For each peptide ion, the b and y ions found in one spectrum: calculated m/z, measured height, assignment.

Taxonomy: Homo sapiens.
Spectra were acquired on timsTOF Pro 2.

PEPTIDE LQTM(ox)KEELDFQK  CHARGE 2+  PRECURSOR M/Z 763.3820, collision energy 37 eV
242.150 [55] "b2+"
275.171 [17] "y2+"
343.198 [59] "b3+"
422.240 [100] "y3+"
490.233 [40] "b4+"
537.267 [31] "y4+"
618.328 [39] "b5+"
650.351 [35] "y5+"
747.371 [33] "b6+"
779.393 [33] "y6+"
908.436 [53] "y7+"
1036.531 [63] "y8+"
1104.524 [53] "b9+"
1183.566 [55] "y9+"
1284.614 [12] "y10+"

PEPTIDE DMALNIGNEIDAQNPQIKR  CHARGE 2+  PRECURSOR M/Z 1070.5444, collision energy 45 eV
318.112 [96] "b3+"
416.298 [16] "y3+"
431.196 [84] "b4+"
545.239 [29] "b5+"
641.409 [41] "y5+"
658.323 [53] "b6+"
829.387 [43] "b8+"
883.511 [28] "y7+"
954.548 [16] "y8+"
1069.575 [14] "y9+"
1071.514 [64] "b10+"
1182.659 [70] "y10+"
1186.541 [100] "b11+"
1425.745 [30] "y12+"
1482.766 [59] "y13+"

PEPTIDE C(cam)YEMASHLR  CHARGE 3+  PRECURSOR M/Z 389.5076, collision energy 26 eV
288.203 [43] "y2+"
324.101 [13] "b2+"
425.262 [39] "y3+"
453.144 [19] "b3+"
512.294 [79] "y4+"
583.331 [100] "y5+"
584.184 [5] "b4+"
714.372 [38] "y6+"
843.414 [5] "y7+"

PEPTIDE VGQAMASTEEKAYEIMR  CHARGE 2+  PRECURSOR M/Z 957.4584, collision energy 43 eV
306.159 [100] "y2+"
356.193 [58] "b4+"
419.243 [80] "y3+"
487.233 [80] "b5+"
558.270 [68] "b6+"
645.302 [70] "b7+"
711.349 [18] "y5+"
782.387 [52] "y6+"
910.482 [95] "y7+"
1004.435 [98] "b10+"
1039.524 [40] "y8+"
1168.567 [98] "y9+"
1269.614 [40] "y10+"
1356.646 [80] "y11+"
1427.683 [38] "y12+"
1495.673 [40] "b14+"
1558.724 [85] "y13+"
1629.761 [17] "y14+"

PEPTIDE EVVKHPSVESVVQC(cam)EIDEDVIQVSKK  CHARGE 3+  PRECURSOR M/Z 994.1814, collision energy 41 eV
362.240 [53] "y3+"
589.367 [50] "y5+"
596.322 [10] "b11++"
709.886 [64] "b13++"
789.901 [100] "b14++"
801.519 [37] "y7+"
854.422 [45] "b15++"
895.454 [11] "y15++"
910.964 [60] "b16++"
916.546 [26] "y8+"
968.478 [38] "b17++"
988.504 [55] "y17++"
1053.025 [10] "y18++"
1160.616 [24] "y10+"
1194.602 [33] "y21++"
1263.131 [46] "y22++"
1290.705 [25] "b12+"

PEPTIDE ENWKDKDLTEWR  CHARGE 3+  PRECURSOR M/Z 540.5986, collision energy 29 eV
361.198 [29] "y2+"
458.712 [53] "b7++"
490.241 [78] "y3+"
591.289 [33] "y4+"
688.852 [31] "y10++"
745.873 [59] "y11++"
819.400 [100] "y6+"
1062.521 [69] "y8+"

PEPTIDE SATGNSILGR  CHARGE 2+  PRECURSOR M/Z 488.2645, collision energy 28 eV
232.140 [4] "y2+"
345.224 [47] "y3+"
431.188 [13] "b5+"
458.309 [23] "y4+"
545.341 [100] "y5+"
659.383 [23] "y6+"
716.405 [70] "y7+"
801.410 [7] "b9+"
817.453 [43] "y8+"